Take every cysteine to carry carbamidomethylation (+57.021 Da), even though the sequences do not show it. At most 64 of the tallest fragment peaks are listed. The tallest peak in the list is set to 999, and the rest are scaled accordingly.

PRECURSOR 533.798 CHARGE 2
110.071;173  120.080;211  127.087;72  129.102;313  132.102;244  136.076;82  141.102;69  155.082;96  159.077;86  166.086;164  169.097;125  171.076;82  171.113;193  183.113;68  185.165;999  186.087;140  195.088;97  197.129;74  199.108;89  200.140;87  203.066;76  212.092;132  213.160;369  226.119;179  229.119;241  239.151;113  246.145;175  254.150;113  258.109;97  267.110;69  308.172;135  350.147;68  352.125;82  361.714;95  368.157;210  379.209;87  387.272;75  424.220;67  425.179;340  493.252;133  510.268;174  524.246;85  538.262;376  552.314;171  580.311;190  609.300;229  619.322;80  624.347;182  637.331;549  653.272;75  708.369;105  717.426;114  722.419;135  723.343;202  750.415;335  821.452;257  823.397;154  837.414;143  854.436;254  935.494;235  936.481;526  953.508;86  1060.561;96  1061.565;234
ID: IVTEHGIANL
Estimated confidence: confident, 99%
Other possibilities: none
Modified residues: none; Elemental formula: C47H79N13O15; Calculated monoisotopic mass: 1065.5819 Da; Matched intensity: 59%; Cleavages seen: 8 of 9; From protein: Acetyl-CoA hydrolase (CELE_ZK1320.9, Q09657); Protein positions: 425-434; Organism: Caenorhabditis elegans; Residues whose order the peaks leave open: T3-E4
What each peak is: 132.102 y(1); 246.145 y(2); 624.347 y(6); 854.436 y(8); 953.508 y(9); 213.160 b(2); 580.311 b(5); 637.331 b(6); 750.415 b(7); 821.452 b(8); 935.494 b(9); 229.119 y(2)-NH3; 837.414 y(8)-NH3; 936.481 y(9)-NH3; 619.322 b(6)-H2O; 185.165 a(2); 552.314 a(5); 722.419 a(7); 171.113 internal-GI; 186.087 internal-AN; 195.088 internal-HG; 267.110 internal-EH; 308.172 internal-HGI; 350.147 internal-TEH-H2O; 368.157 internal-TEH; 379.209 internal-HGIA; 425.179 internal-TEHG; 110.071 H immonium

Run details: Derived from Caenorhabditis elegans. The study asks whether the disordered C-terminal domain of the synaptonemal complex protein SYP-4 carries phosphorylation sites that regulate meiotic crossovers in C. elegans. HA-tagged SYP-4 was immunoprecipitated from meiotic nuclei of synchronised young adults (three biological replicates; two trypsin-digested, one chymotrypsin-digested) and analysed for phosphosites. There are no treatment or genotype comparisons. Conditions of this sample: strain: syp-4::ha(ie29); gfp::cosa-1(meIs8); genotype: HA-tagged SYP-4, GFP-tagged COSA-1; material: meiotic nuclei from germline; time: young adult (48 hours after L1); medium: peptone-enriched nematode growth medium with E. coli OP50; treatment: bait: anti-HA antibody (SYP-4::HA); extract: anti-HA immunoprecipitation, in-gel digestion. Proteins were digested with chymotrypsin.